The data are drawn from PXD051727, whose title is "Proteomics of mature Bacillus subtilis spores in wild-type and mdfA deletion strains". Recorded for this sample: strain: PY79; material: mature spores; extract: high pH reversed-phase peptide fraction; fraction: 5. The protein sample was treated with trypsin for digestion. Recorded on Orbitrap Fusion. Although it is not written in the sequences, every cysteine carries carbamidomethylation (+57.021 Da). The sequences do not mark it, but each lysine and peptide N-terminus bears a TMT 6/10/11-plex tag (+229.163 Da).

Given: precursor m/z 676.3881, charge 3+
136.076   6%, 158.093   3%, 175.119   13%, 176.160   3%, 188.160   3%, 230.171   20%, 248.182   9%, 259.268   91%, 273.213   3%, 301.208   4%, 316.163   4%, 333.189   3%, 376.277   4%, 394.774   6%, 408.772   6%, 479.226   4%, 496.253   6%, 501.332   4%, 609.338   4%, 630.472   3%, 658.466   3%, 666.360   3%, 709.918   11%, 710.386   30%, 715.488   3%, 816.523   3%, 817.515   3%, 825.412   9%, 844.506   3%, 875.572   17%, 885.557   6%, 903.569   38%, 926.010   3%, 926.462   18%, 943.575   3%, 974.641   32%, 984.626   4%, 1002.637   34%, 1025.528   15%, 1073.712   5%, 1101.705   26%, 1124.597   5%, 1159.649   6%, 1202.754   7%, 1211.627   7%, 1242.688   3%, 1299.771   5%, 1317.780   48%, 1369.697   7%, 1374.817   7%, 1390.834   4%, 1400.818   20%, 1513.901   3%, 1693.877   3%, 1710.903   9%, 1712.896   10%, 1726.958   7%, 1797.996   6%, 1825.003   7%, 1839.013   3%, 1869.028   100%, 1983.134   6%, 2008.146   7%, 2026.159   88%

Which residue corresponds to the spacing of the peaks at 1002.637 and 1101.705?
The residue matching the gap of 99.068 is valine (V), residue mass 99.068.

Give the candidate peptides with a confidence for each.
#1 AKGTSVVTDTIYSAR: 99%

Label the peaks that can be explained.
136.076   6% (immonium Y), 158.093   3% (y(1)-NH3), 175.119   13% (y(1)), 176.160   3% (?), 188.160   3% (?), 230.171   20% (intact tag), 248.182   9% (?), 259.268   91% (?), 273.213   3% (a(1)), 301.208   4% (b(1)), 316.163   4% (y(3)-NH3), 333.189   3% (y(3)), 376.277   4% (?), 394.774   6% (?), 408.772   6% (b(4)++), 479.226   4% (y(4)-NH3), 496.253   6% (y(4)), 501.332   4% (?), 609.338   4% (y(5)), 630.472   3% (a(2)), 658.466   3% (b(2)), 666.360   3% (?), 709.918   11% (b(10)++), 710.386   30% (y(6)), 715.488   3% (b(3)), 816.523   3% (?), 817.515   3% (?), 825.412   9% (y(7)), 844.506   3% (?), 875.572   17% (a(5)), 885.557   6% (b(5)-H2O), 903.569   38% (b(5)), 926.010   3% (?), 926.462   18% (y(8)), 943.575   3% (?), 974.641   32% (a(6)), 984.626   4% (b(6)-H2O), 1002.637   34% (b(6)), 1025.528   15% (y(9)), 1073.712   5% (a(7)), 1101.705   26% (b(7)), 1124.597   5% (y(10)), 1159.649   6% (?), 1202.754   7% (b(8)), 1211.627   7% (y(11)), 1242.688   3% (?), 1299.771   5% (b(9)-H2O), 1317.780   48% (b(9)), 1369.697   7% (y(13)), 1374.817   7% (?), 1390.834   4% (?), 1400.818   20% (b(10)-H2O), 1513.901   3% (b(11)-H2O), 1693.877   3% (?), 1710.903   9% (?), 1712.896   10% (?), 1726.958   7% (y(14)), 1797.996   6% (?), 1825.003   7% (?), 1839.013   3% (?), 1869.028   100% (?), 1983.134   6% (?), 2008.146   7% (?), 2026.159   88% (?)

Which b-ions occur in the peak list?
b1, b2, b3, b4, b5, b6, b7, b8, b9 and b10.

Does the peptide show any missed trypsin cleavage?
n = 1; after K2.